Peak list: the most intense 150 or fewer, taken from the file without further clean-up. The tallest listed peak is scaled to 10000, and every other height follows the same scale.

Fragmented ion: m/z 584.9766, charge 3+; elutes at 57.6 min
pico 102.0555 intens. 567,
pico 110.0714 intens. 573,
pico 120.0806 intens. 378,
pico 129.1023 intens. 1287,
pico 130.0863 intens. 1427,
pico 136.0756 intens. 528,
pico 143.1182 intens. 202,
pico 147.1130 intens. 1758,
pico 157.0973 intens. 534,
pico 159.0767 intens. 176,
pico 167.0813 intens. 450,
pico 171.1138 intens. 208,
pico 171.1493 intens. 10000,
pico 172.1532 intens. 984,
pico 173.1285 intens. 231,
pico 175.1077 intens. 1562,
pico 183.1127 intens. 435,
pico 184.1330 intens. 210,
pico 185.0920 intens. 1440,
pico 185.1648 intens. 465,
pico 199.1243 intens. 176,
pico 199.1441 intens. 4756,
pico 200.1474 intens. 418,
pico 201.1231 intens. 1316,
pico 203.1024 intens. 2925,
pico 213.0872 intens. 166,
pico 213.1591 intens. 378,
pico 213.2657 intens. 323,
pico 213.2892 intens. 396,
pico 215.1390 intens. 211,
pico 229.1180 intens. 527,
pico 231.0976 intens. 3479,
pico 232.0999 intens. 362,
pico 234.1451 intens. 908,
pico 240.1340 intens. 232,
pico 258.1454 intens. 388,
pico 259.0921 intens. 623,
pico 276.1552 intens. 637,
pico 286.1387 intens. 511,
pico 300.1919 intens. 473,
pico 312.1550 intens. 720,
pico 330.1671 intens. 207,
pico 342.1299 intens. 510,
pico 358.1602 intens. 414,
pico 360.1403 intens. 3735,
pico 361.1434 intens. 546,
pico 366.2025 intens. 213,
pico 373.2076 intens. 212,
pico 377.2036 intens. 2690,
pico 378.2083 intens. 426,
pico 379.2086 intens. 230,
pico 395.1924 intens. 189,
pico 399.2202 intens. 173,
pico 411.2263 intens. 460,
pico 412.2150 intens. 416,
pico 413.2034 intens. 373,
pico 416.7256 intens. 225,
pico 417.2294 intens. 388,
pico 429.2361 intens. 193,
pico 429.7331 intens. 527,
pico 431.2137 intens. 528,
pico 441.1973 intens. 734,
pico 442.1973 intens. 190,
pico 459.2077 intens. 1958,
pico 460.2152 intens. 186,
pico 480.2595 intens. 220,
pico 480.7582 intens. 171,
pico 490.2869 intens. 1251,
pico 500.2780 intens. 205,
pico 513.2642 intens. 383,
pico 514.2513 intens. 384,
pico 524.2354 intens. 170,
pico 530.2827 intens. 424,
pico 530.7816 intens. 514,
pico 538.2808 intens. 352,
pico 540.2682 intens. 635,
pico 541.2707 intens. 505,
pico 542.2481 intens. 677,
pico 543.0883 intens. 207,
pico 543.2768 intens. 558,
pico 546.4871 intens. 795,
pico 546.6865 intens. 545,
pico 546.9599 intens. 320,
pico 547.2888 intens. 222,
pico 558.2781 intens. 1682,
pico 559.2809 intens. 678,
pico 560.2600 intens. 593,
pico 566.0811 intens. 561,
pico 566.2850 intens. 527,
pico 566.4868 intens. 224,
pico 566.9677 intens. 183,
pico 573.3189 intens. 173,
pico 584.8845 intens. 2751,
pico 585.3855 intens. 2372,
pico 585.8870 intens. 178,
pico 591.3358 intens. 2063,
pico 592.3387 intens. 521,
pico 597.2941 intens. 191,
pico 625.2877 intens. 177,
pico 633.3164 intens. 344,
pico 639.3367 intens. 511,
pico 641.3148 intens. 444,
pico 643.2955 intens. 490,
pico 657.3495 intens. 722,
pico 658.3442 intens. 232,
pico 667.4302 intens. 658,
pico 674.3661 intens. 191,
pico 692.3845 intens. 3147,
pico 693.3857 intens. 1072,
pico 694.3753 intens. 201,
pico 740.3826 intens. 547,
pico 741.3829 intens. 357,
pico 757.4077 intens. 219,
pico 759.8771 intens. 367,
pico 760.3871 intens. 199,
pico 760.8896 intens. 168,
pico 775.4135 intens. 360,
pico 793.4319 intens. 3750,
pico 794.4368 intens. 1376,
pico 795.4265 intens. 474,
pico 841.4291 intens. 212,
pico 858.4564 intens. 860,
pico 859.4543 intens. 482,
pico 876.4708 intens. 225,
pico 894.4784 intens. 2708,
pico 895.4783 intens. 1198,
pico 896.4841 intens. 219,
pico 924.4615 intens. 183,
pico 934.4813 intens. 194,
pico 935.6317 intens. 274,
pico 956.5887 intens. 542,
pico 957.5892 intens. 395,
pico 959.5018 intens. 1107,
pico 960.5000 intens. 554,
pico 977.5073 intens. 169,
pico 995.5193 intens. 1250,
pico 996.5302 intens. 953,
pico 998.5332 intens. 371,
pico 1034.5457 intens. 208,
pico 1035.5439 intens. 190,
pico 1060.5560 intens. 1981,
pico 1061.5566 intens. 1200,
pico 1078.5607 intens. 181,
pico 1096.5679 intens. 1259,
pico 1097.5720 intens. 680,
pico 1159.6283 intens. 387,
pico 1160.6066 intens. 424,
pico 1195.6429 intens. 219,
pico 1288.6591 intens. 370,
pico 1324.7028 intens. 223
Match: VVTEEVTTTTTTITEK
Reliability: secure
Mods: none
Chemical formula: C74H129N17O31
Matched intensity: 67%
Cleavages seen: 14 of 15
Species: Mus musculus
Neutral mass: 1751.908 Da
Marked peaks:
102.0555: imm E
129.1023: y1-H2O+
130.0863: y1-NH3+
147.1130: y1+
171.1493: a2+
172.1532: a2+ iso1
173.1285: int. VT-CO
175.1077: int. TT-CO
183.1127: int. VT-H2O
185.0920: int. TT-H2O
199.1441: b2+
200.1474: b2+ iso1
201.1231: int. VT
203.1024: int. TT
213.0872: int. TE-H2O
215.1390: int. TI
229.1180: int. EV
231.0976: int. TE
232.0999: int. TE iso1
258.1454: y2-H2O+
259.0921: int. EE
276.1552: y2+
300.1919: b3+
312.1550: int. VTE-H2O
330.1671: int. VTE
342.1299: int. TEE-H2O
358.1602: int. EEV
360.1403: int. TEE
361.1434: int. TEE iso1
377.2036: y3+
378.2083: y3+ iso1
379.2086: y3+ iso2
411.2263: b4-H2O+
429.2361: b4+
431.2137: int. EVTT
459.2077: int. VTEE
460.2152: int. VTEE iso1
490.2869: y4+
530.2827: a5+
540.2682: b5-H2O+
558.2781: b5+
559.2809: b5+ iso1
573.3189: y5-H2O+
591.3358: y5+
592.3387: y5+ iso1
639.3367: b6-H2O+
657.3495: b6+
674.3661: y6-H2O+
692.3845: y6+
693.3857: y6+ iso1
740.3826: b7-H2O+
741.3829: b7-H2O+ iso1
775.4135: y7-H2O+
793.4319: y7+
794.4368: y7+ iso1
841.4291: b8-H2O+
876.4708: y8-H2O+
894.4784: y8+
895.4783: y8+ iso1
896.4841: y8+ iso2
977.5073: y9-H2O+
995.5193: y9+
996.5302: y9+ iso1
1078.5607: y10-H2O+
1096.5679: y10+
1097.5720: y10+ iso1
1195.6429: y11+

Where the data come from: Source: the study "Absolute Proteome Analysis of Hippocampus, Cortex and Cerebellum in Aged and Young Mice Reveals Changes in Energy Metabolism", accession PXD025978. organism=Mus musculus. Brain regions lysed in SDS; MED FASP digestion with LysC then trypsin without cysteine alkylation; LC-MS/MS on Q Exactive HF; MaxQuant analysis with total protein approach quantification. Conditions of this sample: strain: C57BL/10J; extract: SDS lysate, MED FASP LysC and trypsin digest. For digestion, trypsin was used. The instrument in this experiment was Q Exactive HF; ions were fragmented by HCD.